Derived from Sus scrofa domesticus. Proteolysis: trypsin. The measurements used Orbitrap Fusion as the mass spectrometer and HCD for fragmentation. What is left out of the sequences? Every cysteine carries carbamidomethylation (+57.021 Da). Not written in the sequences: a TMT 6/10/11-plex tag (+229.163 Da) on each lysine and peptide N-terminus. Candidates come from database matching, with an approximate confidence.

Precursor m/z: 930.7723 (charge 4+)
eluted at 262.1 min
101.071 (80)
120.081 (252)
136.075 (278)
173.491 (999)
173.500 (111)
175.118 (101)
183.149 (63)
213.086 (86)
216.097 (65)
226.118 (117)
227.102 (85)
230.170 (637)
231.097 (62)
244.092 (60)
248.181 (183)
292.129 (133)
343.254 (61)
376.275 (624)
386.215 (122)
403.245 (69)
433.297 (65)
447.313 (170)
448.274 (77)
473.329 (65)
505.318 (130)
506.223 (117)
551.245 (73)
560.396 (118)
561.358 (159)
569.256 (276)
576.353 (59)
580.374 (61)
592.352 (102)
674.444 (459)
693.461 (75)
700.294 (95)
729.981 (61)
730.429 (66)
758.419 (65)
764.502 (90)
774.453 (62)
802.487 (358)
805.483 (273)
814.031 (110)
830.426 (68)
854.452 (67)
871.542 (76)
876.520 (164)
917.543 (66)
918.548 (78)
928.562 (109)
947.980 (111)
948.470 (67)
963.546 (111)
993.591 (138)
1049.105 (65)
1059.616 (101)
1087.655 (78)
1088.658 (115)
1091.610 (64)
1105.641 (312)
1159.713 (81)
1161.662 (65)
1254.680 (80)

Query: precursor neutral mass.
With 1.00728 as the proton mass, (m/z − 1.00728) × 4 = 3719.060 Da.

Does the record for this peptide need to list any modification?
No, none to report.

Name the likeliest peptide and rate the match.
AFLLMASQYQQPQENDVAALLKPISEK
Certainty: almost certain

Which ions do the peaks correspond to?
[(101.071, "immonium Q"), (120.081, "immonium F"), (136.075, "immonium Y"), (216.097, "internal SQ"), (226.118, "internal QP"), (230.170, "cleaved tag"), (244.092, "internal EN"), (292.129, "internal QY"), (376.275, "y(1)"), (448.274, "b(2)"), (505.318, "y(2)"), (561.358, "b(3)"), (580.374, "y(6)^2"), (592.352, "y(3)"), (674.444, "b(4)"), (693.461, "y(8)^2"), (764.502, "y(10)^2"), (802.487, "y(5)"), (805.483, "b(5)"), (814.031, "y(11)^2"), (871.542, "y(12)^2"), (876.520, "b(6)"), (928.562, "y(13)^2"), (963.546, "b(7)"), (1091.610, "b(8)"), (1105.641, "y(16)^2"), (1254.680, "b(9)")]

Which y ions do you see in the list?
y1, y2, y3, y5, y6, y8, y10, y11, y12, y13 and y16.